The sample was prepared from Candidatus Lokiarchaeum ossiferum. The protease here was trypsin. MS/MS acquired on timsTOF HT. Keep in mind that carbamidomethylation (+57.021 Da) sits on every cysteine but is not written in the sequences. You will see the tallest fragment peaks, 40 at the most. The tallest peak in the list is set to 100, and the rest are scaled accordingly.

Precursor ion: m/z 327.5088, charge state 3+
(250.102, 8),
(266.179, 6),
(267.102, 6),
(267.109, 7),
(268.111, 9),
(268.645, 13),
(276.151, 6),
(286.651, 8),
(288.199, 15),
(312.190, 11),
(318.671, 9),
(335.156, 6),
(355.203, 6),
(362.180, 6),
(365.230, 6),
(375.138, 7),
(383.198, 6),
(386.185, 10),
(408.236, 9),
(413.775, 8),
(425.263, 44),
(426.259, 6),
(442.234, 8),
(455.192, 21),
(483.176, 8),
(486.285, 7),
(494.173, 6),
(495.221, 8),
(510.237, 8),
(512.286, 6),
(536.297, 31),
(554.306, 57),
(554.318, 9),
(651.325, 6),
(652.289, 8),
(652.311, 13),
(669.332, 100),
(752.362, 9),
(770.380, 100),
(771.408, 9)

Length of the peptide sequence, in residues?
Residue count: 8.

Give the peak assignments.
{"y6": 770.380, "y5": 669.332, "y4": 554.306, "y3": 425.263, "y4-H2O": 536.297, "y2": 288.199, "y5-NH3": 652.311, "b3": 312.190, "y6-H2O": 752.362, "y3-NH3": 408.236, "int. DEHI": 495.221, "y7(2+)": 442.234, "int. EH": 267.109, "y5-H2O": 651.325}

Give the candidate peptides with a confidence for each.
- PLTDEHIR (prob. 99%)